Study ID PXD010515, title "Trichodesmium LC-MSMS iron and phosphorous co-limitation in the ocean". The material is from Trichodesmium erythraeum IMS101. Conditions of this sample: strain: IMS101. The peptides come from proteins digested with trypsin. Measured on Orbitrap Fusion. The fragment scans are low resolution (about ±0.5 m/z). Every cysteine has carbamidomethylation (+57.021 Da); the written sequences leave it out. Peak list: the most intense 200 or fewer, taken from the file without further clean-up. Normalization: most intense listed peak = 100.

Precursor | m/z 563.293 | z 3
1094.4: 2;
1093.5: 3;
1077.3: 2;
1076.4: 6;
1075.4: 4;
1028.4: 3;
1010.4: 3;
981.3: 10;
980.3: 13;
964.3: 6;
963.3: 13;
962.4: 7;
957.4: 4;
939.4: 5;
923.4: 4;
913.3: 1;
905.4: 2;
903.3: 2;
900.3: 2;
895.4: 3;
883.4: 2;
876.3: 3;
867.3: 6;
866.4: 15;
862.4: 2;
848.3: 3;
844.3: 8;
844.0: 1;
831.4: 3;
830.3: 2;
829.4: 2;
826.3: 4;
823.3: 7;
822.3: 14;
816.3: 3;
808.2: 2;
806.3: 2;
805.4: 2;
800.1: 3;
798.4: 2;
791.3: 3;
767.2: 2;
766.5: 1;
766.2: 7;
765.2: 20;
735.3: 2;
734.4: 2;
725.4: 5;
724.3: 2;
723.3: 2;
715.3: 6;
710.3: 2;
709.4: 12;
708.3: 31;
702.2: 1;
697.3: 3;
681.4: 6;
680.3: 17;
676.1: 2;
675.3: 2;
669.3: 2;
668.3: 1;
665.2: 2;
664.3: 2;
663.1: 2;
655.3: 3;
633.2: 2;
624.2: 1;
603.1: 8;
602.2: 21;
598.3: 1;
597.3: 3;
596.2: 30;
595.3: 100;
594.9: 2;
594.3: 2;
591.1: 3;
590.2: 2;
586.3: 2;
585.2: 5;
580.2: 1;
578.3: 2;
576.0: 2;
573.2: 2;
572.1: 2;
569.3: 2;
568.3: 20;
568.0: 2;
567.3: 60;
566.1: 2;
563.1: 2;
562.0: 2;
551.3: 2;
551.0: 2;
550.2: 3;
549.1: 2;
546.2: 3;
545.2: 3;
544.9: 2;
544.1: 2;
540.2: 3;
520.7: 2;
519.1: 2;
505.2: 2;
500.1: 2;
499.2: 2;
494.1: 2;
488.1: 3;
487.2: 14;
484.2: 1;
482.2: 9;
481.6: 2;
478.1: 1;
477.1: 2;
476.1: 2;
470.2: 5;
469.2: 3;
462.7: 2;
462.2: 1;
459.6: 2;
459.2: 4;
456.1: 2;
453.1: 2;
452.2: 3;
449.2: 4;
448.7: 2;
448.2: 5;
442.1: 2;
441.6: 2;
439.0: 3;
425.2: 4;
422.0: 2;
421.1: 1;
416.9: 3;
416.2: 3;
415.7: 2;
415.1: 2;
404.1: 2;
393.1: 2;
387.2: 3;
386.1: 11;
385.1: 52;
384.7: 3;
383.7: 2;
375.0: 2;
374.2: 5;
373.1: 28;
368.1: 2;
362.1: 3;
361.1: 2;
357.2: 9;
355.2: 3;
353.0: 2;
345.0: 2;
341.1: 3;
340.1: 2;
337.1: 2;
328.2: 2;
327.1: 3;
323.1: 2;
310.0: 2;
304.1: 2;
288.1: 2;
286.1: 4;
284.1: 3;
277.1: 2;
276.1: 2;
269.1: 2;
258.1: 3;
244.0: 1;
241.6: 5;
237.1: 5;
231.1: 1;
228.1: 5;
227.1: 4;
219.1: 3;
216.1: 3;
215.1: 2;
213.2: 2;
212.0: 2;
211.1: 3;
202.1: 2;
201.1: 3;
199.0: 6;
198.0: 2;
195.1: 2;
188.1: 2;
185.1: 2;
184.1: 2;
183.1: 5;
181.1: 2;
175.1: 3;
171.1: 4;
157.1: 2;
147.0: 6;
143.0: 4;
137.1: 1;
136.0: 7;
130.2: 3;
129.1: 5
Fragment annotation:
| m/z | ion |
|---|---|
| 147.0 | y1 +K |
| 276.1 | y2 +E |
| 373.1 | y3 +P |
| 487.2 | y4 +N |
| 602.2 | y5 +D |
| 765.2 | y6 +Y |
| 866.4 | y7 +T |
| 980.3 | y8 +N |
| 1093.5 | y9 +L |
| 286.1 | b2 +RE |
| 385.1 | b3 +V |
| 482.2 | b4 +P |
| 595.3 | b5 +I |
| 708.3 | b6 +L |
| 822.3 | b7 +N |
| 923.4 | b8 +T |
| 469.2 | y4-H2O |
| 963.3 | y8-NH3 |
| 578.3 | b5-NH3 |
| 357.2 | a3 |
| 567.3 | a5 |
| 680.3 | a6 |
| 136.0 | immonium Y |
| 374.2 | y3 isotope |
| 386.1 | b3 isotope |
| 488.1 | y4 isotope |
| 596.2 | b5 isotope |
| 603.1 | y5 isotope |
| 709.4 | b6 isotope |
| 823.3 | b7 isotope |
| 867.3 | y7 isotope |
| 964.3 | y8-NH3 isotope |
| 981.3 | y8 isotope |
| 1094.4 | y9 isotope |
Shortlist:
1. REVPILNTYDNPEK 99%
Modifications: none; Chemical formula: C74H118N20O25; Intensity explained: 55%; Backbone bonds with an ion: 12 of 13; Source protein: ATP synthase gamma chain (atpG, Q112Z7); Location: 131-144; Measured neutral mass: 1686.857 Da